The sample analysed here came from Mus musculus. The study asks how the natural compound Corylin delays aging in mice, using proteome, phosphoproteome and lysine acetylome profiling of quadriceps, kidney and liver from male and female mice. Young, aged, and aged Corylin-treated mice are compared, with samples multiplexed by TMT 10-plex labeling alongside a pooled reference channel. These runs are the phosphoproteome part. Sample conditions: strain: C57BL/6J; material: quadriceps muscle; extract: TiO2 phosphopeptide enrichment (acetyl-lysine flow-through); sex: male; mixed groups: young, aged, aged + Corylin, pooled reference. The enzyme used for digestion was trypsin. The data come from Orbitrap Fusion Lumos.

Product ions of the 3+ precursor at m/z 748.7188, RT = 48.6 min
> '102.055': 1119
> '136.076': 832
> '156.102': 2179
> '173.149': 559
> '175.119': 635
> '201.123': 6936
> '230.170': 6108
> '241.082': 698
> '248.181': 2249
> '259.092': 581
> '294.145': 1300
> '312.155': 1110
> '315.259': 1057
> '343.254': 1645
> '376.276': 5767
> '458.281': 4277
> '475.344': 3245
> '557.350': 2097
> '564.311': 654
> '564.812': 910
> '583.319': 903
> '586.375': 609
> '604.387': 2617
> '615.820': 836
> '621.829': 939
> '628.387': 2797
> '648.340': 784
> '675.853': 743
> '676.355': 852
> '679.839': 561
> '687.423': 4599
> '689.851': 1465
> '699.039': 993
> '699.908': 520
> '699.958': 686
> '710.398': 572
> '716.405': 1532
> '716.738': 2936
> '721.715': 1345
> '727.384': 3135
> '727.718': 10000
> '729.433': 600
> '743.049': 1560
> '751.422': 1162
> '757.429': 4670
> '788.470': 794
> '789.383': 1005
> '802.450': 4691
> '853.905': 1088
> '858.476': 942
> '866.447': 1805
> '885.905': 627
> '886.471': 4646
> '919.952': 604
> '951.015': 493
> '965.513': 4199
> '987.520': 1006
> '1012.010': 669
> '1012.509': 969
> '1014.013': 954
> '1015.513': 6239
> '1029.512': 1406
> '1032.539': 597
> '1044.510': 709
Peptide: [TMT6plex]-IDVAEEEK[Lactyl]YDM[Oxidation]EVK[TMT6plex] (leaning, 75%)
Neutral mass: 2243.135 Da
Identified fragments: 1015.513: b7, 230.170: tag ion, 376.276: y1, 802.450: y5-CH4SO, 757.429: b5, 886.471: b6, 687.423: y4-CH4SO, 458.281: b2, 965.513: y6-CH4SO, 475.344: y2, 727.384: precursor-CH4SO 3+, 628.387: b4, 604.387: y3, 557.350: b3, 866.447: y5, 343.254: b1, 689.851: b9 2+, 1029.512: y6, 751.422: y4, 102.055: immonium E, 315.259: a1, 987.520: a7, 858.476: a6, 136.076: immonium Y, 586.375: y3-H2O, 729.433: a5, 679.839: y8 2+